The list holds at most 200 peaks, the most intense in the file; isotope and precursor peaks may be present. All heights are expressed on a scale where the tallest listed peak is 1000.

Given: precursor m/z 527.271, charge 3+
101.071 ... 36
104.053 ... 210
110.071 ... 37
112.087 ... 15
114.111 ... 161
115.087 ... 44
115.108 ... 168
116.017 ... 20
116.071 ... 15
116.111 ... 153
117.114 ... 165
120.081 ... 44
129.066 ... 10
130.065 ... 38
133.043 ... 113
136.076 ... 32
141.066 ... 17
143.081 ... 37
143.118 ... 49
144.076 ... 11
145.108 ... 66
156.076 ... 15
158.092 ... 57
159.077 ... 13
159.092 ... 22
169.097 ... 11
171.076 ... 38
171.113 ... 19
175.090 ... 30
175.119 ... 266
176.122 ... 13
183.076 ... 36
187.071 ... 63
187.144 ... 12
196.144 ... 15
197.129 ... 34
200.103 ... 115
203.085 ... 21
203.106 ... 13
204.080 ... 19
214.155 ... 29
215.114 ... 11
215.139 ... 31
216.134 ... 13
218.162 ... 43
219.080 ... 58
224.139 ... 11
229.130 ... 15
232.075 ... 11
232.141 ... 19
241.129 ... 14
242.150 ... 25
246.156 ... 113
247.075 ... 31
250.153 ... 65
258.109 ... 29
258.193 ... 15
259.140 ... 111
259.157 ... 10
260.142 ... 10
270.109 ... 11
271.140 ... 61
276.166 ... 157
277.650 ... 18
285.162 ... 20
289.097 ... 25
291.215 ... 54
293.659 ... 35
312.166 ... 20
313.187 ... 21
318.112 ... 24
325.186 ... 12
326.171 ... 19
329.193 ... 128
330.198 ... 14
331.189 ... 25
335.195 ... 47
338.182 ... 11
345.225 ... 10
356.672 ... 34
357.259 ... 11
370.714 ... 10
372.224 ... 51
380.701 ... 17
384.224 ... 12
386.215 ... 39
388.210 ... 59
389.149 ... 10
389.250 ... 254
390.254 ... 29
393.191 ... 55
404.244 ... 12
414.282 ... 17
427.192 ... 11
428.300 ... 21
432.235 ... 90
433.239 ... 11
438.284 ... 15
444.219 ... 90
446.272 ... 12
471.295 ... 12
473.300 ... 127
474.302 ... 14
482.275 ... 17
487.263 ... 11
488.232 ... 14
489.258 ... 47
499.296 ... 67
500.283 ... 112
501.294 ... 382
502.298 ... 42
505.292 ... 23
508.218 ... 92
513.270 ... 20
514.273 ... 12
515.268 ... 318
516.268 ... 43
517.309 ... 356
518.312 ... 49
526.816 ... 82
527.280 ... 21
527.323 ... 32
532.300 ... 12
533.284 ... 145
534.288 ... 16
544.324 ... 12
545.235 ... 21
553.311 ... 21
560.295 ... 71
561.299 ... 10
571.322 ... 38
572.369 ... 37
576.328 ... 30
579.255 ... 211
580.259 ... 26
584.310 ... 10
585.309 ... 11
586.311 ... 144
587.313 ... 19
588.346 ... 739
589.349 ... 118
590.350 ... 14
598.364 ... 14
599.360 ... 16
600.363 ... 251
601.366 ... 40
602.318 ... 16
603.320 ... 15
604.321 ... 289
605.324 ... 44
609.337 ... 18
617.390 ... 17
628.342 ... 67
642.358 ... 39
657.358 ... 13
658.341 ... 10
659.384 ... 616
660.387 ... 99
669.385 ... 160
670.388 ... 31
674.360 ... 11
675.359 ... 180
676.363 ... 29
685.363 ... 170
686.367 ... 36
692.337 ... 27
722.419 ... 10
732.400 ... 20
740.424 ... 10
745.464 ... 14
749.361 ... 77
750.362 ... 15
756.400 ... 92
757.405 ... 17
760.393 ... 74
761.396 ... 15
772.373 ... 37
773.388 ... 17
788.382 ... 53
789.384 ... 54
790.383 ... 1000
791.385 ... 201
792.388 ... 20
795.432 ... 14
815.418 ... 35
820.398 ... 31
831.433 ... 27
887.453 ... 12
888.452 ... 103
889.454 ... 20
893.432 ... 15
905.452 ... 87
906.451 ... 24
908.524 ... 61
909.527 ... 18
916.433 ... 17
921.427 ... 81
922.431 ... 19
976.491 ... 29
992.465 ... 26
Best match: [iTRAQ4plex]-TWTAADMAAQITR (prob. 0.99)
Modified residues: an iTRAQ 4-plex tag on the N-terminus | Molecular formula: C65[13C]3H110N19[15N]O21S | Theoretical neutral mass: 1578.7946 Da | Matched intensity: 64% | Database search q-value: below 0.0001 | Observed mass: 1578.791 Da | Residues whose order the peaks leave open: none
What each peak is: 101.071 -> immonium Q, 104.053 -> immonium M, 112.087 -> immonium R-NH3, 114.111 -> reporter ion, 115.087 -> internal AA-CO, 115.108 -> reporter ion, 116.111 -> reporter ion, 117.114 -> reporter ion, 143.081 -> internal AA, 145.108 -> intact tag, 158.092 -> y1-NH3+, 159.077 -> internal AD-CO, 159.092 -> immonium W, 175.090 -> internal MA-CO, 175.119 -> y1+, 176.122 -> y1+ M+1, 187.071 -> internal AD, 187.144 -> internal IT-CO, 197.129 -> internal IT-H2O, 200.103 -> internal AQ, 203.085 -> internal MA, 214.155 -> internal QI-CO, 215.139 -> internal IT, 218.162 -> a1+, 219.080 -> internal DM-CO, 242.150 -> internal QI, 246.156 -> b1+, 247.075 -> internal DM, 250.153 -> y4-H2O++, 258.109 -> internal AAD, 259.140 -> y2-NH3+, 259.157 -> y4++, 260.142 -> y2-NH3+ M+1, 271.140 -> internal AAQ, 276.166 -> y2+, 313.187 -> internal AQI, 318.112 -> internal ADM, 372.224 -> y3-NH3+, 384.224 -> internal AAQI, 389.149 -> internal AADM, 389.250 -> y3+, 390.254 -> y3+ M+1, 404.244 -> a2+, 432.235 -> b2+, 433.239 -> b2+ M+1, 444.219 -> y8-H2O++, 499.296 -> y4-H2O+, 500.283 -> y4-NH3+, 505.292 -> a3+, 515.268 -> b3-H2O+, 516.268 -> b3-H2O+ M+1, 517.309 -> y4+, 518.312 -> y4+ M+1, 533.284 -> b3+, 534.288 -> b3+ M+1, 571.322 -> y5-NH3+, 576.328 -> a4+, 586.311 -> b4-H2O+, 587.313 -> b4-H2O+ M+1, 588.346 -> y5+, 589.349 -> y5+ M+1, 590.350 -> y5+ M+2, 604.321 -> b4+, 605.324 -> b4+ M+1, 642.358 -> y6-NH3+, 659.384 -> y6+, 660.387 -> y6+ M+1, 675.359 -> b5+, 676.363 -> b5+ M+1, 772.373 -> b6-H2O+, 790.383 -> b6+, 791.385 -> b6+ M+1, 792.388 -> b6+ M+2, 893.432 -> a7+, 905.452 -> y8+, 906.451 -> y8+ M+1, 921.427 -> b7+, 922.431 -> b7+ M+1, 976.491 -> y9+, 992.465 -> b8+

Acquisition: The sample was sourced from Mus musculus. Experimental condition: material: sperm; itraq mix: Cmtm4 knockout and wild type. Proteolytic enzyme: trypsin. The instrument in this experiment was Q Exactive.